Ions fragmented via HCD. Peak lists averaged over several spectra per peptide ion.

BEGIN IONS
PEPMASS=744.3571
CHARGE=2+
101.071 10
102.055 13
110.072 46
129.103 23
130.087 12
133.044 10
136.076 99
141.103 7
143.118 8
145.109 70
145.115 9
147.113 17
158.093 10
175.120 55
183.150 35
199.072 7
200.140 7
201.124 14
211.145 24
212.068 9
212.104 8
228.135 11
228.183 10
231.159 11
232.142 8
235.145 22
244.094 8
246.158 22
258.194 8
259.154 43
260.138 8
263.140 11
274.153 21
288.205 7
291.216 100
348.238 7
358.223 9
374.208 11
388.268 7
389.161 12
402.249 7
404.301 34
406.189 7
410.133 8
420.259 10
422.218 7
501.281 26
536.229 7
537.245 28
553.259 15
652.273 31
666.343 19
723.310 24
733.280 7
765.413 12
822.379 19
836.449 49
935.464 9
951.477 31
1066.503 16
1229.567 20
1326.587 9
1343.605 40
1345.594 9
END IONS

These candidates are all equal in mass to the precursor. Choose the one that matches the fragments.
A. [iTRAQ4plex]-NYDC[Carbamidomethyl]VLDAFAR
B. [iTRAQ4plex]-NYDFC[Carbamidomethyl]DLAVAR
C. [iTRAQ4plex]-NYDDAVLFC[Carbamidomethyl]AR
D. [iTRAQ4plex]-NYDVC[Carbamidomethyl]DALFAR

Candidate C, [iTRAQ4plex]-NYDDAVLFC[Carbamidomethyl]AR.

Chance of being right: 0.99
Peaks accounted for: 133.044 [immonium C(cam)]; 136.076 [immonium Y]; 145.109 [whole tag]; 158.093 [y1-NH3]; 175.120 [y1]; 231.159 [a1]; 246.158 [y2]; 259.154 [b1]; 389.161 [y3-NH3]; 406.189 [y3]; 422.218 [b2]; 536.229 [y4-NH3]; 537.245 [b3]; 553.259 [y4]; 652.273 [b4]; 666.343 [y5]; 723.310 [b5]; 765.413 [y6]; 822.379 [b6]; 836.449 [y7]; 935.464 [b7]; 951.477 [y8]; 1066.503 [y9]; 1229.567 [y10]